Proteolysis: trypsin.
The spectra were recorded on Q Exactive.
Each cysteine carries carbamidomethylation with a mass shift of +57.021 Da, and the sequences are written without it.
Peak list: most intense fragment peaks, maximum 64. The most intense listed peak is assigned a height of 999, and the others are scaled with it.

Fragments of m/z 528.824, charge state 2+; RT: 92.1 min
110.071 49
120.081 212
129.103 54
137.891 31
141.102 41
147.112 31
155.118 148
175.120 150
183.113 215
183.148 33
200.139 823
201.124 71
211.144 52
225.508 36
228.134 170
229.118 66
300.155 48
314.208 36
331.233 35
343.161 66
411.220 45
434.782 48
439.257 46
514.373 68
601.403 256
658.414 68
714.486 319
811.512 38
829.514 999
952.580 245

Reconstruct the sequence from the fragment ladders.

The precursor sits at m/z 528.824 with charge 2+, so the neutral mass is 1055.633 Da.

y-ion ladder, read starting at the C-terminus, from H2O plus a proton (19.018):
y1 175.120: +156.102 = R
y? 514.373: +339.253 = a gap, left open
y? 601.403: +87.030 = S
y? 714.486: +113.083 = L/I
y? 829.514: +115.028 = D
MH+ minus the last y ion: 227.13 = maybe A + R, or L/I + N, or Q + V; order not shown

In the b series, reading runs from the N-terminus and begins at a proton (1.007):
b2 228.134: +227.127 = maybe A + R, or L/I + N, or Q + V; order not shown
b3 343.161: +115.027 = D

Partial sequence: <227.127>DLS<339.253>R. Leu and Ile weigh the same, so both are written L.

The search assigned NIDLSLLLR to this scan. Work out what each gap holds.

NI weighs 227.127, for the gap of 227.127.
LLL weighs 339.252, for the gap of 339.253.
Whole peptide: calculated 1055.634 Da, measured 1055.633.

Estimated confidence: 99%
Fragment annotation: 175.12 [y1], 514.37 [y4], 601.40 [y5], 714.49 [y6], 829.51 [y7], 228.13 [b2], 343.16 [b3], 200.14 [a2], 183.11 [int. LS-H2O], 201.12 [int. LS], 229.12 [int. ID], 314.21 [int. LSL]